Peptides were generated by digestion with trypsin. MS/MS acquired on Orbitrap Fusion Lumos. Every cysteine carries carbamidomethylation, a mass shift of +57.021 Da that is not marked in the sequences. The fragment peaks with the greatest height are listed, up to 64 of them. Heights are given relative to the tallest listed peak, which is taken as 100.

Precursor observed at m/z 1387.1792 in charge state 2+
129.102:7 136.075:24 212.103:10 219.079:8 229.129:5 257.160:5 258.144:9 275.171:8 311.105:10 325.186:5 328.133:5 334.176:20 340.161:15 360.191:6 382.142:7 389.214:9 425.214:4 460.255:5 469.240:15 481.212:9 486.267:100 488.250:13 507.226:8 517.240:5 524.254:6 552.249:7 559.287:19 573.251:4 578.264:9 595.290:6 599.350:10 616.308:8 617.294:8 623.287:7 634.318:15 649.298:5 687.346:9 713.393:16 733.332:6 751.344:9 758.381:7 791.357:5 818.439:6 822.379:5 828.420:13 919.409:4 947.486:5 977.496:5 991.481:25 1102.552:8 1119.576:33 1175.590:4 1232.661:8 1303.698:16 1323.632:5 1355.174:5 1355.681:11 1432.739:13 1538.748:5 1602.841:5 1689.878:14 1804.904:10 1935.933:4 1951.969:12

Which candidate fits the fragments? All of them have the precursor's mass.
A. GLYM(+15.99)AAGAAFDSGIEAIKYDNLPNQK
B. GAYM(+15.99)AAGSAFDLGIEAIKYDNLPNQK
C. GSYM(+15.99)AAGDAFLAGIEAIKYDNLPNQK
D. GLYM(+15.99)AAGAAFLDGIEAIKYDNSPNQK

Which one? A, GLYM(+15.99)AAGAAFDSGIEAIKYDNLPNQK. Tally of matched b and y ions: 21 for A, 12 for B, 12 for C and 12 for D.

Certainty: secure
Explained peaks: {"129.102": "y1-H2O", "136.075": "Y immonium", "212.103": "int(PN)", "219.079": "int(M(+15.99)A)", "257.160": "y2-H2O", "258.144": "y2-NH3", "275.171": "y2", "311.105": "int(YM(+15.99))", "325.186": "int(NLP)", "334.176": "b3", "340.161": "int(PNQ)", "382.142": "int(YM(+15.99)A)", "389.214": "y3", "469.240": "y4-NH3", "481.212": "b4", "486.267": "y4", "488.250": "b5-CH4SO", "524.254": "a5", "552.249": "b5", "559.287": "b6-CH4SO", "595.290": "a6", "599.350": "y5", "616.308": "b7-CH4SO", "623.287": "b6", "687.346": "b8-CH4SO", "713.393": "y6", "733.332": "b8-H2O", "751.344": "b8", "758.381": "b9-CH4SO", "822.379": "b9", "828.420": "y7", "991.481": "y8", "1102.552": "y9-NH3", "1119.576": "y9", "1232.661": "y10", "1303.698": "y11", "1355.174": "precursor-CH4SO++", "1355.681": "precursor-CH4SO++ 13C", "1432.739": "y12", "1602.841": "y14", "1689.878": "y15", "1804.904": "y16", "1951.969": "y17"}